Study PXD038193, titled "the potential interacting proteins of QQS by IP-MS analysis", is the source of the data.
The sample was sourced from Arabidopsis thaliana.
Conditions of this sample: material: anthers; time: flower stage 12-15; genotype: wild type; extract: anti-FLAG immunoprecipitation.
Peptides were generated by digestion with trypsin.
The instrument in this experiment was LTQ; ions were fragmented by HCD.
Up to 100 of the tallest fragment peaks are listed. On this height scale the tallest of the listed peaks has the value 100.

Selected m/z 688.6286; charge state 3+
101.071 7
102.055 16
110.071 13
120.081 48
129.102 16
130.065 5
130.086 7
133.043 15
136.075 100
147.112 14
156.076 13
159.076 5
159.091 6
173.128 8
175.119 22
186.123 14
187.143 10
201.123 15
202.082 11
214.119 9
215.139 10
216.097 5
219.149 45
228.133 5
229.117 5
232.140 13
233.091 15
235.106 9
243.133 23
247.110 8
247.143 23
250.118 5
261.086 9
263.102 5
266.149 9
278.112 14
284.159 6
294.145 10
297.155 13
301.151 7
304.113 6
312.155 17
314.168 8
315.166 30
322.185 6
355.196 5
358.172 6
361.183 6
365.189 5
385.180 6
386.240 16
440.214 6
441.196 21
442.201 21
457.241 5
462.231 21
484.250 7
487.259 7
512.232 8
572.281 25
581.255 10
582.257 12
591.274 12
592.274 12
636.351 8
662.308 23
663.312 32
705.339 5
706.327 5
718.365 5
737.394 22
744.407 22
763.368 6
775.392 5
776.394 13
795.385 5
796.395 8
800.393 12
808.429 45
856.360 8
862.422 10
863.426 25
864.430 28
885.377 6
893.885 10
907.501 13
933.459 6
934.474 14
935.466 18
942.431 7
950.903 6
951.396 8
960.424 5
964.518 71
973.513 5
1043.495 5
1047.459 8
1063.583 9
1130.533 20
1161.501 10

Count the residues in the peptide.
Residues: 16.

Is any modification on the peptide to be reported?
Yes, this peptide has carbamidomethylation on C3 and carbamidomethylation on C10.

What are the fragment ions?
136.075: imm Y
120.081: imm F
572.281: y_4
243.133: y_3 2+
175.119: y_1
133.043: imm C(cam)
278.112: b_2
110.071: imm H
800.393: y_6
1161.501: y_9
581.255: y_9 2+
893.885: y_14 2+
261.086: b_2-NH3
1047.459: y_8
942.431: y_7-H2O
322.185: y_2
950.903: y_15 2+
885.377: b_7-H2O
960.424: y_7
706.327: y_11 2+
250.118: a_2

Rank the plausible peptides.
YNC(+57.02)TNHINSC(+57.02)IDSYFR
Confidence in the match: 99%
Also possible: none close
Probably mixed in: ISNVGVATSLNFR, 2+, precursor 689.38. Ions: b_2 201.123, b_3 315.166, y_6 737.394, y_7 808.429, y_8 907.501, y_9 964.518, y_10 1063.583